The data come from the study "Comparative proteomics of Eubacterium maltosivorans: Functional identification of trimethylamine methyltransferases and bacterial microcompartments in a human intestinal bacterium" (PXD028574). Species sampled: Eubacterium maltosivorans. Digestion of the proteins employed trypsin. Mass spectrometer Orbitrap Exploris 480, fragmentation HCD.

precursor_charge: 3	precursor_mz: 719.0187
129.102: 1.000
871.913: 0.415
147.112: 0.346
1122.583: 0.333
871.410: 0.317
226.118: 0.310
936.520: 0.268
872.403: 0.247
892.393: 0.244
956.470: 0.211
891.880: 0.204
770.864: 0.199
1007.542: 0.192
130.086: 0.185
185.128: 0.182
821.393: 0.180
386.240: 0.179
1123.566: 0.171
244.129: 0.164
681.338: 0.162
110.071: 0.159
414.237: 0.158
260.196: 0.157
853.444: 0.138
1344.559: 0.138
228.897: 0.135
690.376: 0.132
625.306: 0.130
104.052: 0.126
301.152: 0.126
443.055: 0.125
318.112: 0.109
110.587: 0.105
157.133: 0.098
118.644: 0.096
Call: DKGITTYEAADHYAMDIIK
Confidence: strong
Modified residues: none; Chemical formula: C95H147N23O32S; Precursor error: +1.8 ppm; Intensity explained: 60%; Organism: Eubacterium maltosivorans; Neutral mass: 2154.034 Da; Stretches of unproven order: D1-K2, T5-H12, A14-D16
Annotated peaks:
| m/z | ion |
|---|---|
| 129.102 | y1-H2O |
| 871.913 | y15++ M+1 |
| 147.112 | y1 |
| 871.410 | y15++ |
| 226.118 | b2-H2O |
| 956.470 | y17++ |
| 891.880 | b16++ |
| 130.086 | y1-NH3 |
| 386.240 | a4 |
| 244.129 | b2 |
| 110.071 | imm(H) |
| 414.237 | b4 |
| 260.196 | y2 |
| 853.444 | y7 |
| 690.376 | y6 |
| 104.052 | imm(M) |
| 301.152 | b3 |
| 318.112 | int. AMD |